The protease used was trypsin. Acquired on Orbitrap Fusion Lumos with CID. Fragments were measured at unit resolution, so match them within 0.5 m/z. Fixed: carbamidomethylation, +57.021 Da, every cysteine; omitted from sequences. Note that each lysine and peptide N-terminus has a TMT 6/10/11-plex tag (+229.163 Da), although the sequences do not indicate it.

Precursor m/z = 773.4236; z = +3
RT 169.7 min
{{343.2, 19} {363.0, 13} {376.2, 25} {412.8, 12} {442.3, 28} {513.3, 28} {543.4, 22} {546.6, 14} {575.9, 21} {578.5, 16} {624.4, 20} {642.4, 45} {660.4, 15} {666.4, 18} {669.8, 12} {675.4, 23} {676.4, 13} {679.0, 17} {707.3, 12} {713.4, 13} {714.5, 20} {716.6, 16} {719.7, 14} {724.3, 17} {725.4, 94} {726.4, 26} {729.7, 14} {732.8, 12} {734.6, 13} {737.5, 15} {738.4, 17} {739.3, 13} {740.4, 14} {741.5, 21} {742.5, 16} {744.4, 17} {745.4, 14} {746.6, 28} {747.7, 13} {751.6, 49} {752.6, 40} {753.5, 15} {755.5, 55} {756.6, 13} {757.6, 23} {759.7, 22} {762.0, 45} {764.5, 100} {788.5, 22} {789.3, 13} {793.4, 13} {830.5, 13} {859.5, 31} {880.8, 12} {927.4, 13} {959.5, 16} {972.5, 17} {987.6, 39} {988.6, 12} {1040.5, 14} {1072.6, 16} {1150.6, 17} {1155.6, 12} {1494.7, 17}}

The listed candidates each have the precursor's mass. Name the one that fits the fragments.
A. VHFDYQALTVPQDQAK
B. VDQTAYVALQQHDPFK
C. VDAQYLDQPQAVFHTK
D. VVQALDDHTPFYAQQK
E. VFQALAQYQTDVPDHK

Candidate E. b and y ions matched in the spectrum: 4 for A, 3 for B, 5 for C, 5 for D and 14 for E.

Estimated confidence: confident
Assignments: 376.2 [y1+] | 513.3 [y2+] | 725.4 [y4+] | 412.8 [y5++] | 1040.5 [y7+] | 666.4 [y9++] | 675.4 [b4+] | 788.5 [b5+] | 859.5 [b6+] | 987.6 [b7+] | 1494.7 [b11+] | 972.5 [b15++] | 707.3 [y4-H2O+] | 959.5 [a7+] | 575.9 [b8++ or y8-H2O++] | 1150.6 [b8+ or y8-H2O+] | 676.4 [b4+ M+1] | 726.4 [y4+ M+1] | 789.3 [b5+ M+1] | 988.6 [b7+ M+1]